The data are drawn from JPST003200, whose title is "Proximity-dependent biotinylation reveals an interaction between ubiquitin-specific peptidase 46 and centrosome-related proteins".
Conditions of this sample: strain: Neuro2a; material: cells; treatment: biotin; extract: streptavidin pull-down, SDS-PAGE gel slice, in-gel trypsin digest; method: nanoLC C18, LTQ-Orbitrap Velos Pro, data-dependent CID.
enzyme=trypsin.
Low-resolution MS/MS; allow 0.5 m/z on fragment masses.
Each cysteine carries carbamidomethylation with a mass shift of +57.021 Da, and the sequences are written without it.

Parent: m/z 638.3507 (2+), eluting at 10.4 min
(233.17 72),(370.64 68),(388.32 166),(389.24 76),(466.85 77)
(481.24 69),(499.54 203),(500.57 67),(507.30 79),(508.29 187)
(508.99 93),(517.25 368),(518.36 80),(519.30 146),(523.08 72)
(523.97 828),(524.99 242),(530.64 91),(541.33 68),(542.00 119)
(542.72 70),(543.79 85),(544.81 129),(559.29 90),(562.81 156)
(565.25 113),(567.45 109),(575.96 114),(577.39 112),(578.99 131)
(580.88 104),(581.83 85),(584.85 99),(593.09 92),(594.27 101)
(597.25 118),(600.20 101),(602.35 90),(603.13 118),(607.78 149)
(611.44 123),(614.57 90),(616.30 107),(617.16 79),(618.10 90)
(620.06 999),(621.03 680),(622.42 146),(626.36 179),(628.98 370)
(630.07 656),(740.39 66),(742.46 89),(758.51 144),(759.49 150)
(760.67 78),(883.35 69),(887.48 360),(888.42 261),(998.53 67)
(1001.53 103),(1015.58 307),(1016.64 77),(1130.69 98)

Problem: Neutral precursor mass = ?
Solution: (m/z − 1.00728) × 2 = 1274.687 Da.

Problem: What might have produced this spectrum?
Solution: FLQEQLELQK
Confidence: confident, 99%

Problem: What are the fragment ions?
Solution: 233.17 = a2; 388.32 = y3; 508.29 = y8^2; 517.25 = y4; 628.98 = precursor-18^2; 740.39 = y6-18; 742.46 = b6-17; 758.51 = y6; 759.49 = b6; 760.67 = b6 M+1; 887.48 = y7; 998.53 = y8-17; 1001.53 = b8; 1015.58 = y8; 1016.64 = y8 M+1

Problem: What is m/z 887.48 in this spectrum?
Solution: m/z 887.48 is due to y7, that is, the last 7 residues (EQLELQK), charge 1+.

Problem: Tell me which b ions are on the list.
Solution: b6 and b8.